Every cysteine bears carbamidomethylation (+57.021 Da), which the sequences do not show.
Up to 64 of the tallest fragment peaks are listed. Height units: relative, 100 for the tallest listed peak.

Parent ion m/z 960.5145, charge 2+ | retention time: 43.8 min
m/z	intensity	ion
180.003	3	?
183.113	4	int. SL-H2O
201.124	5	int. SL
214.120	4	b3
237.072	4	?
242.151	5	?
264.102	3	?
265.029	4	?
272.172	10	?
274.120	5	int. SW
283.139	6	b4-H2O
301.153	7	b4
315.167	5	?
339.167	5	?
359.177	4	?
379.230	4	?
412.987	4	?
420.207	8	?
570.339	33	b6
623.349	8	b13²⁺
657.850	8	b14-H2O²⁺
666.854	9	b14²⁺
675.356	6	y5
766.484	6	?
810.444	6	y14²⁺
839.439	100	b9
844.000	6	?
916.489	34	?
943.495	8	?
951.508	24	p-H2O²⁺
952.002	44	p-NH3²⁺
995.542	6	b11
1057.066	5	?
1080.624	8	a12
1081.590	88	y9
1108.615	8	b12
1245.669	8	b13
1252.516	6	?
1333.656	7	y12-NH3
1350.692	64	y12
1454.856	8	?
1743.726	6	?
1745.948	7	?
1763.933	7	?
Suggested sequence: GGVSLRPGDGVIHSWLNR
Confidence: 0.90
Mods: none | Mass error: +1.0 ppm | Intensity explained: 75%

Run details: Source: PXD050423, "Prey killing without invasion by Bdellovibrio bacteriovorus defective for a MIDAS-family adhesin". Proteomics of empty E. coli prey bdelloplasts left after predation by a Bdellovibrio bacteriovorus mutant lacking the MIDAS adhesin gene bd0875. The aim was to show that predator proteins secreted during failed invasion remain in the dead prey. A single enriched sample was analysed. Experimental condition: organism: Escherichia coli prey with Bdellovibrio bacteriovorus predator; strain: B. bacteriovorus HD100 Δbd0875 on E. coli S17-1; material: empty bdelloplasts enriched by Percoll gradient; genotype: predator deletion of bd0875 (MIDAS adhesin). Proteins were proteolysed with trypsin. Spectra were acquired by HCD fragmentation; the instrument was Q Exactive.